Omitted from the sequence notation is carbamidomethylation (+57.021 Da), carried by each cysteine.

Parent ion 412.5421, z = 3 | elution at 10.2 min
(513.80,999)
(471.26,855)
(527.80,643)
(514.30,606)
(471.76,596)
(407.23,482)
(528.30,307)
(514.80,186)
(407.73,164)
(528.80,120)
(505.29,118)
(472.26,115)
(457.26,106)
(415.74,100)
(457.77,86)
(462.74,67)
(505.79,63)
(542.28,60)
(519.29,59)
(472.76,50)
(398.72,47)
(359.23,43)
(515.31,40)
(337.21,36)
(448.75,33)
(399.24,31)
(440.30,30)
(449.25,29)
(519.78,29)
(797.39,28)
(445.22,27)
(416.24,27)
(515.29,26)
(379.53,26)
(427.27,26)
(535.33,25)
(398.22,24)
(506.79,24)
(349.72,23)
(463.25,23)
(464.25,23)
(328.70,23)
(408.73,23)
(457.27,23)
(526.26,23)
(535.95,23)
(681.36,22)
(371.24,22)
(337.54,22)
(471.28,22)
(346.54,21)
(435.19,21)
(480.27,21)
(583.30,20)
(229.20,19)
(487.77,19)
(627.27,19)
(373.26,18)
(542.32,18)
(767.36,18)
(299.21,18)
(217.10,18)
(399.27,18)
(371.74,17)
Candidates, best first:
* RAAQDRDQIY - very high, 99%
PTMs: none
Formula: C51H82N18O18
Theoretical neutral mass: 1234.6054 Da
Precursor mass error: -0.8 ppm
Protein: Transformer-2 protein homolog beta (TRA2B, P62995)
Order taken from the database: R1-Q4
Fragment ions: 349.72: b6++ | 407.23: b7++ | 427.27: b4 | 471.26: b8++ | 527.80: b9++ | 542.28: b5

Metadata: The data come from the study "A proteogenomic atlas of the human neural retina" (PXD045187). The sample was sourced from Homo sapiens. Sample conditions: material: neural retina; clinical group: healthy (no visual impairment). Proteins were cut into peptides with chymotrypsin. Note that the instrument was timsTOF Pro 2. Fragments were measured at unit resolution, so match them within 0.5 m/z.